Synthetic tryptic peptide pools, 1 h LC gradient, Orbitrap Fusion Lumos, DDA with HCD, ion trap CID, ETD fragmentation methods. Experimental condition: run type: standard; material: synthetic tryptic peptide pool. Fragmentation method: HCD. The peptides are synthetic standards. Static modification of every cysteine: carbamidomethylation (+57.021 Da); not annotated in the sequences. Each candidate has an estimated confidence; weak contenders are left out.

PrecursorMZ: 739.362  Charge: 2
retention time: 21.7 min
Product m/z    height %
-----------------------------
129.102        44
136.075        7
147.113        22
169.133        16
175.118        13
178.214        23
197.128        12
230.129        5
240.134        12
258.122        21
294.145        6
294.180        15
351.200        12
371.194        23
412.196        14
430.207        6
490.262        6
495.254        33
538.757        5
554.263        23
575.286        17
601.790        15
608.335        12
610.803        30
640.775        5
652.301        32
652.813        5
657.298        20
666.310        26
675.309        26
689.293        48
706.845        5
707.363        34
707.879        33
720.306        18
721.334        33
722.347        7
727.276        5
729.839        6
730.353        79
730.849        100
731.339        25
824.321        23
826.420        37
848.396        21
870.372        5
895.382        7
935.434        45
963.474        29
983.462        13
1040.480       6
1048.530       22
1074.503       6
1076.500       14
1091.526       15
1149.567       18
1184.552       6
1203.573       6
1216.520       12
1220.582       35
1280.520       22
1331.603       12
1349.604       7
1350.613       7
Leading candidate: KEEQHSMLGSGFK, confident
Mods: none
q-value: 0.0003
Measured neutral mass: 1476.709 Da
Cleavage: one end was not made by the enzyme
Assigned peaks:
730.849	precursor-NH3++
730.353	precursor-H2O++
129.102	y1-H2O
826.420	y8
1220.582	y11
495.254	y5
721.334	b6-H2O
652.301	b5
963.474	y9
675.309	y12++
666.310	b12++
731.339	precursor-NH3++ 13C
147.113	y1
657.298	b12-H2O++
1091.526	y10
294.180	y2
601.790	y11-H2O++
983.462	b8
608.335	y6
240.134	b2-H2O
1331.603	b12
351.200	y3
722.347	y7-NH3
1350.613	y12 13C
1349.604	y12
1184.552	b11
1074.503	y10-NH3
1040.480	b9
870.372	b7